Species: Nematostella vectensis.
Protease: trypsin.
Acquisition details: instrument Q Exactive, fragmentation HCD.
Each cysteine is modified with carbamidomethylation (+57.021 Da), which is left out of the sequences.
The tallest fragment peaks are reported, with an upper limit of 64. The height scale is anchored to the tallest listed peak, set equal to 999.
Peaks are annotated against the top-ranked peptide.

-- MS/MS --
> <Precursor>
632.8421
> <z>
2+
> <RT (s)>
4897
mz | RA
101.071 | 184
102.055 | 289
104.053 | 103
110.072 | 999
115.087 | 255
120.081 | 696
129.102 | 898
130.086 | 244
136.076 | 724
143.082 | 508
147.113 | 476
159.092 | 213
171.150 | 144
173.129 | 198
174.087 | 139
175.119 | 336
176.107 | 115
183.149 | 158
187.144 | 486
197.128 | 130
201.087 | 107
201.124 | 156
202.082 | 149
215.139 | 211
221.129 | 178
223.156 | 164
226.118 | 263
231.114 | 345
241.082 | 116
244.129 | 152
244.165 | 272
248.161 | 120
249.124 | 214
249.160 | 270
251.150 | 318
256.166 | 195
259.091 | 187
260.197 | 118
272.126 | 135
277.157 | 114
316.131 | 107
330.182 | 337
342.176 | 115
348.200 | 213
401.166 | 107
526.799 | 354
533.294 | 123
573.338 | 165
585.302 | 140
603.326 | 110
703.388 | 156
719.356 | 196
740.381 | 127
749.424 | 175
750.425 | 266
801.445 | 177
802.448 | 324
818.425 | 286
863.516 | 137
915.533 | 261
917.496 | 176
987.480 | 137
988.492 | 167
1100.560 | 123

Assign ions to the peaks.
129.102 [y1-H2O], 120.081 [immonium F], 147.113 [y1], 231.114 [b2-H2O], 330.182 [b3-H2O], 818.425 [y8], 130.086 [y1-NH3], 249.124 [b2], 719.356 [y7], 221.129 [a2], 917.496 [y9], 988.492 [b10-H2O iso1], 987.480 [b10-H2O], 1100.560 [b11-H2O], 533.294 [y5], 260.197 [y2]

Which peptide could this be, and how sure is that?
FTVVVADTGDIK 0.99

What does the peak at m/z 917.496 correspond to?
The m/z 917.496 peak is y9, meaning the last 9 residues (VVADTGDIK), charge 1+.